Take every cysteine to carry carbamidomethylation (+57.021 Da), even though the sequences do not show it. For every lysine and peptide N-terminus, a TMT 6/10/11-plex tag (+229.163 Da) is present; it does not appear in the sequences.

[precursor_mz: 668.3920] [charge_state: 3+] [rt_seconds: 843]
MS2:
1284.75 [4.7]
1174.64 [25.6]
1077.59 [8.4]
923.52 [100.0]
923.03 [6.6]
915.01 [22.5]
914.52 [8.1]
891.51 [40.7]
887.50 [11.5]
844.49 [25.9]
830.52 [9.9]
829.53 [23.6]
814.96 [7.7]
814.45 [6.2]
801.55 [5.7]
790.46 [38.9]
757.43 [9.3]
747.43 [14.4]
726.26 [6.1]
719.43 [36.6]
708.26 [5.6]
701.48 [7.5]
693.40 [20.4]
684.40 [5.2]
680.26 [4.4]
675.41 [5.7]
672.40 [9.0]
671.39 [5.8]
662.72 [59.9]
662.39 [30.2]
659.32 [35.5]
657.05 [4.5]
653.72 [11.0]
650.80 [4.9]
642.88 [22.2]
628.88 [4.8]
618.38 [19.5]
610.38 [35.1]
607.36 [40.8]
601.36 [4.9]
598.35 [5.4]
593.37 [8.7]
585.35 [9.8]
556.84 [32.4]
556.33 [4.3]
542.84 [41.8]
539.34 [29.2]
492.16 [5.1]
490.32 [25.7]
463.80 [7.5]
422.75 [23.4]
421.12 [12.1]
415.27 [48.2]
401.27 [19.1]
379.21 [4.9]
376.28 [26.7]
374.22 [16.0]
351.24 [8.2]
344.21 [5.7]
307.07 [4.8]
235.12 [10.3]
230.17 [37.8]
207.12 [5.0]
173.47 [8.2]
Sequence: NKQPWTATQNK
How sure: almost certain
Mods: only the fixed ones | Error: -1.3 ppm | Share of listed intensity explained: 52% | Cleavages seen: 10 of 10 | Source protein: FAS1 domain-containing protein (CHLRE_09g393450v5, A0A2K3DDB9) | Residues: 50-60 | Organism: Chlamydomonas reinhardtii
Fragment annotation: cleaved tag = 230.17 | b1 = 344.21 | b2++ = 351.24 | y1 = 376.28 | b3++ = 415.27 | b4++ = 463.80 | y2 = 490.32 | b5++ = 556.84 | b6-H2O++ = 598.35 | y3-NH3 = 601.36 | b6++ = 607.36 | y3 = 618.38 | b7++ = 642.88 | precursor-H2O+++ = 662.39 | precursor-NH3+++ = 662.72 | b8-H2O++ = 684.40 | b8++ = 693.40 | y4 = 719.43 | b9++ = 757.43 | y5 = 790.46 | b10++ = 814.45 | b10++ isotope = 814.96 | b3 = 829.53 | y6 = 891.51 | y7 = 1077.59 | y8 = 1174.64 | b7 = 1284.75

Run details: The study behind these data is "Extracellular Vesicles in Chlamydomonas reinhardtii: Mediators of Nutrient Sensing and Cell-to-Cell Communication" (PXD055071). Organism of origin: Chlamydomonas reinhardtii. Sample conditions: material: extracellular vesicles from culture medium. Proteolysis was carried out with trypsin. Setup: Orbitrap Fusion, HCD.